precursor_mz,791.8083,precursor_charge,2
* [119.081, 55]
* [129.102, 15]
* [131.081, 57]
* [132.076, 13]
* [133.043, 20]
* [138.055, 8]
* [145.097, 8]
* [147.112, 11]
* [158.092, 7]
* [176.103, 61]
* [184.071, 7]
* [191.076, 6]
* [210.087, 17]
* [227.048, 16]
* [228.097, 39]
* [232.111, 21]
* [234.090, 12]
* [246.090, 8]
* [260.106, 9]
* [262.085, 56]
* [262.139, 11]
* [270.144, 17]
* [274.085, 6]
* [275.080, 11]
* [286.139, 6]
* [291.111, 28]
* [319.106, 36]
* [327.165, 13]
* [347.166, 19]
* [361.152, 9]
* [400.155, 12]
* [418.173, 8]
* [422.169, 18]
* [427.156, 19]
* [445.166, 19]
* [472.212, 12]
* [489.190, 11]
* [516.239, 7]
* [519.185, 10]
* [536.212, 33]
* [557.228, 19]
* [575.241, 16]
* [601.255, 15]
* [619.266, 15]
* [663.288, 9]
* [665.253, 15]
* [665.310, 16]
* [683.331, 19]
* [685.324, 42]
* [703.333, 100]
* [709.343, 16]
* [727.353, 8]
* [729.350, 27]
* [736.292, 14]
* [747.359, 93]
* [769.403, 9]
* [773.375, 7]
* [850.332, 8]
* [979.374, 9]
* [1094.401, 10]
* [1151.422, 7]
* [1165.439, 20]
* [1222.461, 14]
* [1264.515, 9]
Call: (cam)-TC(cam)VADENAENC(cam)DK (fair)
Explained peaks: 131.081 [a1], 319.106 [b2], 536.212 [y4], 291.111 [a2], 1165.439 [y10], 133.043 [imm C(cam)], 422.169 [y3], 665.253 [y5], 129.102 [y1-18], 736.292 [y6], 262.139 [y2], 147.112 [y1], 519.185 [y4-17], 1094.401 [y9], 979.374 [y8], 1264.515 [y11], 850.332 [y7], 418.173 [b3], 286.139 [internal-VAD]

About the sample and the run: Source organism: Rattus norvegicus. Conditions of this sample: method: nanoLC-MS/MS, data-dependent acquisition, label-free. Digestion: trypsin.